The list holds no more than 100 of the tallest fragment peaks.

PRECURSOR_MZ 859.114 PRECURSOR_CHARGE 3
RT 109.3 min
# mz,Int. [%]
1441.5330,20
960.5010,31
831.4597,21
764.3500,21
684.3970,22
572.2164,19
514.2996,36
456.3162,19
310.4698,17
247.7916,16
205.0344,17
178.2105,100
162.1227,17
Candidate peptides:
1. ELAC(cam)K(gg)MALELLTQEFGIPIER - 60%
Neutral mass: 2574.320 Da
Peak labels: 514.2996 (y4), 684.3970 (y6), 831.4597 (y7), 960.5010 (y8)

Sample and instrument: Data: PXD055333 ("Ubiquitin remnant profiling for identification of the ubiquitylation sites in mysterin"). The sample derives from Homo sapiens. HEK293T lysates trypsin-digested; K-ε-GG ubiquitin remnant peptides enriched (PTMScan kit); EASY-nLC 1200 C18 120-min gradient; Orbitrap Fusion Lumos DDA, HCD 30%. Sample conditions: strain: HEK293T; material: cells; genotype: mysterin RING finger mutant (H4014N) overexpression; extract: K-ε-GG ubiquitin remnant peptide enrichment. Digestion enzyme: trypsin. Instrument: Orbitrap Fusion Lumos, HCD.